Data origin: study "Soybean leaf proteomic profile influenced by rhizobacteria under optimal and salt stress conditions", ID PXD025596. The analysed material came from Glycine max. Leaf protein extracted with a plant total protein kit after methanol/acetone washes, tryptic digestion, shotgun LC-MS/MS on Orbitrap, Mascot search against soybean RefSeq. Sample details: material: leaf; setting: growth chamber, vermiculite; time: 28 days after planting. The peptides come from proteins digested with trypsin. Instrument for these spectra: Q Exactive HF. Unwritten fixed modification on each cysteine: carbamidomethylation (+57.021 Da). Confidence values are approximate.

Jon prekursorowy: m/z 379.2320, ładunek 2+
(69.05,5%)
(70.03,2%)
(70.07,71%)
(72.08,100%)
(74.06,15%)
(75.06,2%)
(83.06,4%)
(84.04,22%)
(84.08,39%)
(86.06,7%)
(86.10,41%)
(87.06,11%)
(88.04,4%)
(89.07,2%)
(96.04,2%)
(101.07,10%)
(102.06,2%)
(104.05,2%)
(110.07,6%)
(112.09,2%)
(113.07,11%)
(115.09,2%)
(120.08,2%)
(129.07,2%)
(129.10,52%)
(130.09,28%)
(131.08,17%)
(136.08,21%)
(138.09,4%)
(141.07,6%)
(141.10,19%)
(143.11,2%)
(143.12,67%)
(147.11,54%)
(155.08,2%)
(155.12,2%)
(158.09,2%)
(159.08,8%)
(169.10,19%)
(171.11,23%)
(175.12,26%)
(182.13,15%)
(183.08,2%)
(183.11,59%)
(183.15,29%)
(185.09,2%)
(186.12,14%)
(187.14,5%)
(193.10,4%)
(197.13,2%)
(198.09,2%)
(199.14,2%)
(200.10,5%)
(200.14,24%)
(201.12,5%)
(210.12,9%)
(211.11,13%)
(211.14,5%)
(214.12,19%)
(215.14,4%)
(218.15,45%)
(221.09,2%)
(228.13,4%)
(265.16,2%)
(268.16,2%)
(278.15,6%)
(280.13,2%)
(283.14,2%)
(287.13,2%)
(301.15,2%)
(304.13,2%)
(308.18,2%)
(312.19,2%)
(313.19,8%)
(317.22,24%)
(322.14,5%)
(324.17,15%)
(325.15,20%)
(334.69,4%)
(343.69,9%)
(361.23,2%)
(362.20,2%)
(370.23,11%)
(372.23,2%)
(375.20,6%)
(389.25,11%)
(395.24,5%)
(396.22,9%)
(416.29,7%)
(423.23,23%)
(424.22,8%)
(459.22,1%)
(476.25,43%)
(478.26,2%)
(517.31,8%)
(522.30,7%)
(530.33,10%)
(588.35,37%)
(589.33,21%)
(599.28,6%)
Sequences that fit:
1. QVNVVAK (confidence 95%)
Backbone bonds with an ion: 5 of 6
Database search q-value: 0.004
Precursor neutral mass: 756.449 Da
Order not fixed by the main ion series: Q1-V2
Labelled peaks:
m/z 72.08: imm V
m/z 84.04: imm Q-NH3
m/z 84.08: imm K-NH3
m/z 87.06: imm N
m/z 101.07: a1
m/z 129.10: y1-H2O
m/z 130.09: y1-NH3
m/z 147.11: y1
m/z 200.14: a2
m/z 201.12: y2-NH3
m/z 210.12: b2-H2O
m/z 211.11: b2-NH3
m/z 218.15: y2
m/z 228.13: b2
m/z 313.19: int. VNV
m/z 317.22: y3
m/z 324.17: b3-H2O
m/z 325.15: b3-NH3
m/z 370.23: precursor-H2O 2+
m/z 416.29: y4
m/z 423.23: b4-H2O
m/z 522.30: b5-H2O
m/z 530.33: y5